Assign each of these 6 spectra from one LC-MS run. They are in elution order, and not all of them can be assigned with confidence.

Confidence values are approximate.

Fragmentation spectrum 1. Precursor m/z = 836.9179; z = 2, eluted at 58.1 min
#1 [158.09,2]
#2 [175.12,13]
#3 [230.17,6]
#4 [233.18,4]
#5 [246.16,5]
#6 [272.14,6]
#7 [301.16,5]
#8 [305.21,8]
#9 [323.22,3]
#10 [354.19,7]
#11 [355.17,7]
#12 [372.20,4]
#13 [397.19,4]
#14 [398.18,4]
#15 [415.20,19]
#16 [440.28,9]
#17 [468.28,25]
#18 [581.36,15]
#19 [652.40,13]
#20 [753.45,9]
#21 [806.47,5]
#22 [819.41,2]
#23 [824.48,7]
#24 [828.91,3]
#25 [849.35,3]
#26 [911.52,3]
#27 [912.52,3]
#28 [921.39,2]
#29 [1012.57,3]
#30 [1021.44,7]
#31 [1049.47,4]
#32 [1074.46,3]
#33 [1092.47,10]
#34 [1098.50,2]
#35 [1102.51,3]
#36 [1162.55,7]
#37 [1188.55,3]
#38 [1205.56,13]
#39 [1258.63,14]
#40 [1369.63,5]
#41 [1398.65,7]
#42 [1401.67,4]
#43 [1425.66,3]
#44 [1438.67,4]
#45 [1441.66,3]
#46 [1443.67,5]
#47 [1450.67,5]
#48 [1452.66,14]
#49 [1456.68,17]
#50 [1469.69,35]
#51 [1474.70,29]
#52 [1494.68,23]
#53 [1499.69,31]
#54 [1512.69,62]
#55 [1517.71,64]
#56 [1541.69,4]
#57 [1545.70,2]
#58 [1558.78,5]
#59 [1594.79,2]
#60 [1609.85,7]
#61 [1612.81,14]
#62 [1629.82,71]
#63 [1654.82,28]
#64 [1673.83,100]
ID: [+304.2071]-YLATASTM[+15.9949]DH[+15.9949]AR
Assignment confidence: likely
Assigned peaks:
#1 [158.09,2] "y(1)-NH3"
#2 [175.12,13] "y(1)"
#3 [230.17,6] "none"
#4 [233.18,4] "none"
#5 [246.16,5] "y(2)"
#6 [272.14,6] "none"
#7 [301.16,5] "none"
#8 [305.21,8] "intact tag"
#9 [323.22,3] "none"
#10 [354.19,7] "none"
#11 [355.17,7] "none"
#12 [372.20,4] "none"
#13 [397.19,4] "none"
#14 [398.18,4] "none"
#15 [415.20,19] "none"
#16 [440.28,9] "a(1)"
#17 [468.28,25] "b(1)"
#18 [581.36,15] "b(2)"
#19 [652.40,13] "b(3)"
#20 [753.45,9] "b(4)"
#21 [806.47,5] "b(5)-H2O"
#22 [819.41,2] "none"
#23 [824.48,7] "b(5)"
#24 [828.91,3] "none"
#25 [849.35,3] "y(7)"
#26 [911.52,3] "b(6)"
#27 [912.52,3] "b(6) 13C"
#28 [921.39,2] "none"
#29 [1012.57,3] "b(7)"
#30 [1021.44,7] "y(9)"
#31 [1049.47,4] "none"
#32 [1074.46,3] "y(10)-H2O"
#33 [1092.47,10] "y(10)"
#34 [1098.50,2] "none"
#35 [1102.51,3] "none"
#36 [1162.55,7] "none"
#37 [1188.55,3] "none"
#38 [1205.56,13] "y(11)"
#39 [1258.63,14] "none"
#40 [1369.63,5] "none"
#41 [1398.65,7] "none"
#42 [1401.67,4] "none"
#43 [1425.66,3] "none"
#44 [1438.67,4] "none"
#45 [1441.66,3] "none"
#46 [1443.67,5] "none"
#47 [1450.67,5] "none"
#48 [1452.66,14] "none"
#49 [1456.68,17] "none"
#50 [1469.69,35] "none"
#51 [1474.70,29] "none"
#52 [1494.68,23] "none"
#53 [1499.69,31] "none"
#54 [1512.69,62] "none"
#55 [1517.71,64] "none"
#56 [1541.69,4] "none"
#57 [1545.70,2] "none"
#58 [1558.78,5] "none"
#59 [1594.79,2] "none"
#60 [1609.85,7] "none"
#61 [1612.81,14] "none"
#62 [1629.82,71] "none"
#63 [1654.82,28] "none"
#64 [1673.83,100] "none"

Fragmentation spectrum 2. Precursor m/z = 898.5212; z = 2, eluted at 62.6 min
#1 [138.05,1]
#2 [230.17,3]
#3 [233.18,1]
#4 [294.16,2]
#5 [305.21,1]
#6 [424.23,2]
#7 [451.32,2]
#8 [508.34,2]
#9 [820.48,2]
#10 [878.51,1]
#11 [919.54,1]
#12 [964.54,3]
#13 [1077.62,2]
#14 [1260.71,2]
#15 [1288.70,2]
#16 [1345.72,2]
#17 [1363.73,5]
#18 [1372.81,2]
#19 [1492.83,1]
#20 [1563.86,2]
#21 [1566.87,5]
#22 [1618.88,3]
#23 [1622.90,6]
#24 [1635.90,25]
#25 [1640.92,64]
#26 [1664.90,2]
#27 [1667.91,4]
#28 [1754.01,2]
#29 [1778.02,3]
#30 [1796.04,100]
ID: NIVTPRTPPPSQGK[+304.2071]
Assignment confidence: toss-up
Assigned peaks:
#1 [138.05,1] "none"
#2 [230.17,3] "none"
#3 [233.18,1] "none"
#4 [294.16,2] "none"
#5 [305.21,1] "intact tag"
#6 [424.23,2] "none"
#7 [451.32,2] "y(1)"
#8 [508.34,2] "y(2)"
#9 [820.48,2] "y(5)"
#10 [878.51,1] "none"
#11 [919.54,1] "none"
#12 [964.54,3] "none"
#13 [1077.62,2] "none"
#14 [1260.71,2] "a(12)"
#15 [1288.70,2] "b(12)"
#16 [1345.72,2] "b(13)"
#17 [1363.73,5] "none"
#18 [1372.81,2] "none"
#19 [1492.83,1] "none"
#20 [1563.86,2] "none"
#21 [1566.87,5] "none"
#22 [1618.88,3] "none"
#23 [1622.90,6] "none"
#24 [1635.90,25] "none"
#25 [1640.92,64] "none"
#26 [1664.90,2] "none"
#27 [1667.91,4] "none"
#28 [1754.01,2] "none"
#29 [1778.02,3] "none"
#30 [1796.04,100] "precursor"

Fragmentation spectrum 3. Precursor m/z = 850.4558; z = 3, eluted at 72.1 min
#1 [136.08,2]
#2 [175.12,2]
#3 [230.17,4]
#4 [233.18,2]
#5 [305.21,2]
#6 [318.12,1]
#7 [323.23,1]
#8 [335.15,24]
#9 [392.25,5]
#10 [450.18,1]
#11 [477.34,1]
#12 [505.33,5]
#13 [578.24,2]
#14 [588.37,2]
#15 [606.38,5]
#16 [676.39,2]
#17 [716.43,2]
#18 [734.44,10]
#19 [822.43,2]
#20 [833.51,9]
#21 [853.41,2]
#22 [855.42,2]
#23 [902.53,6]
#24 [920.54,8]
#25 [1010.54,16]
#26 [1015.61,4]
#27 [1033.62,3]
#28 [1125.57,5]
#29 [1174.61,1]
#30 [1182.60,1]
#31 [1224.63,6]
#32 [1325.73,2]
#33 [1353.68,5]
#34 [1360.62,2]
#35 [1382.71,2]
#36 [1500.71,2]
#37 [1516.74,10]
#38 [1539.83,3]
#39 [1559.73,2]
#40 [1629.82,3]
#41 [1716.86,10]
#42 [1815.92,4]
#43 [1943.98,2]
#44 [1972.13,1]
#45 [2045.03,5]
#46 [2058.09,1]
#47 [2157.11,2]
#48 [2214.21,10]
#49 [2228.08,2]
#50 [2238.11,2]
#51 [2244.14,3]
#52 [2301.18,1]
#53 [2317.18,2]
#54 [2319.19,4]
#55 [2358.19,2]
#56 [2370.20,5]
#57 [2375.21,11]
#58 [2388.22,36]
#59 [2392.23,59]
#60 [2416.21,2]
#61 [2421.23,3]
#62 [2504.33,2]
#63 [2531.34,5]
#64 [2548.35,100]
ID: [+304.2071]-SITQVSIYEVDK[+304.2071]QDC[+57.0215]R
Assignment confidence: near certain
Bond coverage: 15 of 15
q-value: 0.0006
Protein match: Actin-related protein 2/3 complex subunit 1A (Arpc1a, Q99PD4)
Assigned peaks:
#1 [136.08,2] "Y immonium"
#2 [175.12,2] "y(1)"
#3 [230.17,4] "none"
#4 [233.18,2] "none"
#5 [305.21,2] "intact tag"
#6 [318.12,1] "y(2)-NH3"
#7 [323.23,1] "none"
#8 [335.15,24] "y(2)"
#9 [392.25,5] "b(1)"
#10 [450.18,1] "y(3)"
#11 [477.34,1] "a(2)"
#12 [505.33,5] "b(2)"
#13 [578.24,2] "y(4)"
#14 [588.37,2] "b(3)-H2O"
#15 [606.38,5] "b(3)"
#16 [676.39,2] "int DK[+304.2071]Q"
#17 [716.43,2] "b(4)-H2O"
#18 [734.44,10] "b(4)"
#19 [822.43,2] "none"
#20 [833.51,9] "b(5)"
#21 [853.41,2] "none"
#22 [855.42,2] "none"
#23 [902.53,6] "b(6)-H2O"
#24 [920.54,8] "b(6)"
#25 [1010.54,16] "y(5)"
#26 [1015.61,4] "b(7)-H2O"
#27 [1033.62,3] "b(7)"
#28 [1125.57,5] "y(6)"
#29 [1174.61,1] "none"
#30 [1182.60,1] "none"
#31 [1224.63,6] "y(7)"
#32 [1325.73,2] "b(9)"
#33 [1353.68,5] "y(8)"
#34 [1360.62,2] "none"
#35 [1382.71,2] "none"
#36 [1500.71,2] "none"
#37 [1516.74,10] "y(9)"
#38 [1539.83,3] "b(11)"
#39 [1559.73,2] "none"
#40 [1629.82,3] "y(10)"
#41 [1716.86,10] "y(11)"
#42 [1815.92,4] "y(12)"
#43 [1943.98,2] "y(13)"
#44 [1972.13,1] "b(12)"
#45 [2045.03,5] "y(14)"
#46 [2058.09,1] "none"
#47 [2157.11,2] "none"
#48 [2214.21,10] "none"
#49 [2228.08,2] "none"
#50 [2238.11,2] "none"
#51 [2244.14,3] "none"
#52 [2301.18,1] "none"
#53 [2317.18,2] "none"
#54 [2319.19,4] "none"
#55 [2358.19,2] "none"
#56 [2370.20,5] "none"
#57 [2375.21,11] "none"
#58 [2388.22,36] "none"
#59 [2392.23,59] "none"
#60 [2416.21,2] "none"
#61 [2421.23,3] "none"
#62 [2504.33,2] "none"
#63 [2531.34,5] "none"
#64 [2548.35,100] "none"

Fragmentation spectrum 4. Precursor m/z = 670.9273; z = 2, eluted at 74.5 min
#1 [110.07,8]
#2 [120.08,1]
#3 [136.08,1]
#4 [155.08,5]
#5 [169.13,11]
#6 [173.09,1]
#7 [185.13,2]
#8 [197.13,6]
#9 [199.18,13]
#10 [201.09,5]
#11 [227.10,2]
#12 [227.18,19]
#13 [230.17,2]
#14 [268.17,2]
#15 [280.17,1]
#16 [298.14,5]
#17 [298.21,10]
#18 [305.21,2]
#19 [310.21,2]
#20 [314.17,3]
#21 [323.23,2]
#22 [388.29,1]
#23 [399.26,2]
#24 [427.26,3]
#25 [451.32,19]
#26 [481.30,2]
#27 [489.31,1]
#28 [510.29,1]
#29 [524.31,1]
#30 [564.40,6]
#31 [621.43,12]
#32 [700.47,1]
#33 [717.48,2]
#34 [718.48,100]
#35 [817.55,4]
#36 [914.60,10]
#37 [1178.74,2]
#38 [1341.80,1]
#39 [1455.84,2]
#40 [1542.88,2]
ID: LLAEPVPGIK[+304.2071]
Assignment confidence: near certain
Bond coverage: 8 of 9
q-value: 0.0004
Assigned peaks:
#1 [110.07,8] "none"
#2 [120.08,1] "none"
#3 [136.08,1] "none"
#4 [155.08,5] "int PG"
#5 [169.13,11] "int PV-CO"
#6 [173.09,1] "int AE-CO"
#7 [185.13,2] "int LA"
#8 [197.13,6] "int PV"
#9 [199.18,13] "a(2)"
#10 [201.09,5] "int AE"
#11 [227.10,2] "int EP"
#12 [227.18,19] "b(2)"
#13 [230.17,2] "none"
#14 [268.17,2] "int PGI"
#15 [280.17,1] "none"
#16 [298.14,5] "int AEP"
#17 [298.21,10] "b(3)"
#18 [305.21,2] "intact tag"
#19 [310.21,2] "none"
#20 [314.17,3] "int LAE"
#21 [323.23,2] "none"
#22 [388.29,1] "none"
#23 [399.26,2] "a(4)"
#24 [427.26,3] "b(4)"
#25 [451.32,19] "y(1)"
#26 [481.30,2] "none"
#27 [489.31,1] "none"
#28 [510.29,1] "none"
#29 [524.31,1] "b(5)"
#30 [564.40,6] "y(2)"
#31 [621.43,12] "y(3)"
#32 [700.47,1] "y(4)-H2O"
#33 [717.48,2] "none"
#34 [718.48,100] "y(4)"
#35 [817.55,4] "y(5)"
#36 [914.60,10] "y(6)"
#37 [1178.74,2] "none"
#38 [1341.80,1] "none"
#39 [1455.84,2] "none"
#40 [1542.88,2] "none"

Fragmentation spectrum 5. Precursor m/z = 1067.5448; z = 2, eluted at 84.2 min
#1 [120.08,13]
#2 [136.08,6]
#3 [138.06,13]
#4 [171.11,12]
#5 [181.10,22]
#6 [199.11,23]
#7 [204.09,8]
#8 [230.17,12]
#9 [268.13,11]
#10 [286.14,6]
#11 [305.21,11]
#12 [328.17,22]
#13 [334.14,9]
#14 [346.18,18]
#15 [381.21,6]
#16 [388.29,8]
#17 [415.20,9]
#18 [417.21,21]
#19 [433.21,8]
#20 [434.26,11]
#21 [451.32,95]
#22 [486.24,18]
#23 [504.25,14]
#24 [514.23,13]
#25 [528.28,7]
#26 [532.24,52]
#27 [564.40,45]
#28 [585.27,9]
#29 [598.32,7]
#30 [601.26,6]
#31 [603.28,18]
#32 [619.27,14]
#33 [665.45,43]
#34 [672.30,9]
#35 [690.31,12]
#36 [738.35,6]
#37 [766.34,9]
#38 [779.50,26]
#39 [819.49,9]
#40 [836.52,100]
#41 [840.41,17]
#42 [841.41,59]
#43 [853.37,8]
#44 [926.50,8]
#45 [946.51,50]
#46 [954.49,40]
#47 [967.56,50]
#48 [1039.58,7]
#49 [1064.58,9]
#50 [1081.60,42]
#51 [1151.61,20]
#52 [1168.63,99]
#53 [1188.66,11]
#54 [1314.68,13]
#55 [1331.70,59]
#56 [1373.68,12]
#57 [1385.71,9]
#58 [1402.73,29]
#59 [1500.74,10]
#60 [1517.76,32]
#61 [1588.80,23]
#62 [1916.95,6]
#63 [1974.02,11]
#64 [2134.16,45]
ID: ISPTFADAYSNMGNTLK[+304.2071]
Assignment confidence: near certain
Bond coverage: 12 of 16
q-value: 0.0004
Protein match: UDP-N-acetylglucosamine--peptide N-acetylglucosaminyltransferase 110 kDa subunit (Ogt, P56558)
Assigned peaks:
#1 [120.08,13] "F immonium"
#2 [136.08,6] "Y immonium"
#3 [138.06,13] "none"
#4 [171.11,12] "int PT-CO"
#5 [181.10,22] "int PT-H2O"
#6 [199.11,23] "int PT"
#7 [204.09,8] "none"
#8 [230.17,12] "none"
#9 [268.13,11] "int SPT-H2O"
#10 [286.14,6] "int SPT"
#11 [305.21,11] "intact tag"
#12 [328.17,22] "int PTF-H2O"
#13 [334.14,9] "int FAD"
#14 [346.18,18] "int PTF"
#15 [381.21,6] "b(4)-H2O"
#16 [388.29,8] "none"
#17 [415.20,9] "none"
#18 [417.21,21] "int PTFA"
#19 [433.21,8] "int SPTF"
#20 [434.26,11] "none"
#21 [451.32,95] "y(1)"
#22 [486.24,18] "none"
#23 [504.25,14] "none"
#24 [514.23,13] "none"
#25 [528.28,7] "b(5)-H2O"
#26 [532.24,52] "int PTFAD"
#27 [564.40,45] "y(2)"
#28 [585.27,9] "none"
#29 [598.32,7] "none"
#30 [601.26,6] "none"
#31 [603.28,18] "int PTFADA"
#32 [619.27,14] "none"
#33 [665.45,43] "y(3)"
#34 [672.30,9] "none"
#35 [690.31,12] "none"
#36 [738.35,6] "none"
#37 [766.34,9] "none"
#38 [779.50,26] "y(4)"
#39 [819.49,9] "y(5)-NH3"
#40 [836.52,100] "y(5)"
#41 [840.41,17] "none"
#42 [841.41,59] "none"
#43 [853.37,8] "none"
#44 [926.50,8] "none"
#45 [946.51,50] "none"
#46 [954.49,40] "none"
#47 [967.56,50] "y(6)"
#48 [1039.58,7] "none"
#49 [1064.58,9] "y(7)-NH3"
#50 [1081.60,42] "y(7)"
#51 [1151.61,20] "y(8)-NH3"
#52 [1168.63,99] "y(8)"
#53 [1188.66,11] "none"
#54 [1314.68,13] "y(9)-NH3"
#55 [1331.70,59] "y(9)"
#56 [1373.68,12] "none"
#57 [1385.71,9] "y(10)-NH3"
#58 [1402.73,29] "y(10)"
#59 [1500.74,10] "y(11)-NH3"
#60 [1517.76,32] "y(11)"
#61 [1588.80,23] "y(12)"
#62 [1916.95,6] "y(15)-NH3"
#63 [1974.02,11] "none"
#64 [2134.16,45] "none"

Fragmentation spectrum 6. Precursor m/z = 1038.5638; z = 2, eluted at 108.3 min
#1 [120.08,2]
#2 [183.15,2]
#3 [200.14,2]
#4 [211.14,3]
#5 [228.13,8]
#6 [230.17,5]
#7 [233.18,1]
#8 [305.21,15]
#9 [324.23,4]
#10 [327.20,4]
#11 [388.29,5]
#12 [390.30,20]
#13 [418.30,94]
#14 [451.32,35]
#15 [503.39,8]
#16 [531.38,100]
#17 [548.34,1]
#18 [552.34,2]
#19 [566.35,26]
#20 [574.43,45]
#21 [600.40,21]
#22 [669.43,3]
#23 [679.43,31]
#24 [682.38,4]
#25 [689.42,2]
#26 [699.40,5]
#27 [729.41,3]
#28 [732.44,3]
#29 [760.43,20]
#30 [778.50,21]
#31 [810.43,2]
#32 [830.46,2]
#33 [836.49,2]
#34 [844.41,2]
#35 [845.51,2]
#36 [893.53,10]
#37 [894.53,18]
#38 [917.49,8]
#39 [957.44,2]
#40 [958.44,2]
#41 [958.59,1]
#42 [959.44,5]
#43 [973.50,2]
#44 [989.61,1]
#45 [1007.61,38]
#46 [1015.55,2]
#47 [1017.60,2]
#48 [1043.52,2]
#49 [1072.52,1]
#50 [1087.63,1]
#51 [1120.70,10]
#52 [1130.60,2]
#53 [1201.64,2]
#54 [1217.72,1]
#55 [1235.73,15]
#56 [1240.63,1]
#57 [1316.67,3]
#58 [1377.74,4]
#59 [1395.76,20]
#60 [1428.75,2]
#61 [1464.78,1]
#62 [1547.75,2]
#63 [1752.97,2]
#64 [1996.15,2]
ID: [+304.2071]-LIC[+47.9847]C[+57.0215]DILDVLDK[+304.2071]
Assignment confidence: very likely
Bond coverage: 9 of 11
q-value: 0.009
Protein match: 14-3-3 protein epsilon (Ywhae, P62260)
Assigned peaks:
#1 [120.08,2] "none"
#2 [183.15,2] "none"
#3 [200.14,2] "none"
#4 [211.14,3] "none"
#5 [228.13,8] "none"
#6 [230.17,5] "none"
#7 [233.18,1] "none"
#8 [305.21,15] "intact tag"
#9 [324.23,4] "none"
#10 [327.20,4] "none"
#11 [388.29,5] "none"
#12 [390.30,20] "a(1)"
#13 [418.30,94] "b(1)"
#14 [451.32,35] "y(1)"
#15 [503.39,8] "a(2)"
#16 [531.38,100] "b(2)"
#17 [548.34,1] "y(2)-H2O"
#18 [552.34,2] "none"
#19 [566.35,26] "y(2)"
#20 [574.43,45] "none"
#21 [600.40,21] "none"
#22 [669.43,3] "none"
#23 [679.43,31] "y(3)"
#24 [682.38,4] "b(3)"
#25 [689.42,2] "none"
#26 [699.40,5] "none"
#27 [729.41,3] "none"
#28 [732.44,3] "none"
#29 [760.43,20] "none"
#30 [778.50,21] "y(4)"
#31 [810.43,2] "none"
#32 [830.46,2] "none"
#33 [836.49,2] "none"
#34 [844.41,2] "none"
#35 [845.51,2] "none"
#36 [893.53,10] "y(5)"
#37 [894.53,18] "none"
#38 [917.49,8] "none"
#39 [957.44,2] "b(5)"
#40 [958.44,2] "none"
#41 [958.59,1] "none"
#42 [959.44,5] "none"
#43 [973.50,2] "none"
#44 [989.61,1] "none"
#45 [1007.61,38] "none"
#46 [1015.55,2] "none"
#47 [1017.60,2] "none"
#48 [1043.52,2] "none"
#49 [1072.52,1] "none"
#50 [1087.63,1] "none"
#51 [1120.70,10] "none"
#52 [1130.60,2] "none"
#53 [1201.64,2] "none"
#54 [1217.72,1] "none"
#55 [1235.73,15] "none"
#56 [1240.63,1] "none"
#57 [1316.67,3] "none"
#58 [1377.74,4] "y(9)-NH3"
#59 [1395.76,20] "none"
#60 [1428.75,2] "none"
#61 [1464.78,1] "none"
#62 [1547.75,2] "none"
#63 [1752.97,2] "none"
#64 [1996.15,2] "none"

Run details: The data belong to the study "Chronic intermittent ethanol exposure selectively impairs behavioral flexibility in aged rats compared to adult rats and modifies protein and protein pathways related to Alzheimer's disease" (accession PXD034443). Species of origin: Rattus norvegicus. The sample: material: hippocampus; time: young adult (8 weeks old at start); tmt mix: ethanol gavage and water gavage rats; fraction: 3. Peptides were generated by digestion with trypsin. Data were collected on Q Exactive HF.